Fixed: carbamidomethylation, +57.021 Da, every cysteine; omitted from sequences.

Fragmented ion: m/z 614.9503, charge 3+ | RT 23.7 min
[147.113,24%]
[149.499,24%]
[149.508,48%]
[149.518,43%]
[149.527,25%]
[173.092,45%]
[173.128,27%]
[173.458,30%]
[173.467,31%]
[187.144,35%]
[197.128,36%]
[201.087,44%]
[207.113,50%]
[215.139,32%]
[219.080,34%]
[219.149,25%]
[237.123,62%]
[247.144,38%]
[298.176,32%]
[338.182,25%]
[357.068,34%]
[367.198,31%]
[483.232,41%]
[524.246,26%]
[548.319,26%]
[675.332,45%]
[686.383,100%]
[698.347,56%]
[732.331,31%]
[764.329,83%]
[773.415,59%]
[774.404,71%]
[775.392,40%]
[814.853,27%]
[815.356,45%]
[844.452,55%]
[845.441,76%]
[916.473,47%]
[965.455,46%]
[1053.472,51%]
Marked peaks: 187.144 is a2, 197.128 is b2-H2O, 215.139 is b2, 298.176 is b3-H2O, 338.182 is y2, 524.246 is y4, 732.331 is y13-CH4SO²⁺, 764.329 is y13²⁺, 814.853 is y14²⁺, 815.356 is y14²⁺ isotope
Possible sequences: {"LTTPAM(ox)HYDATTGEYR": "fairly confident, 90%"}
Modified residues: oxidation on M6
Chemical formula: C79H119N21O28S
Mass error: +2.0 ppm
Explained intensity: 22%
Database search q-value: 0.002
Precursor neutral mass: 1841.829 Da

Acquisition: Cleaved with trypsin. Spectra were recorded on Orbitrap Fusion using HCD fragmentation.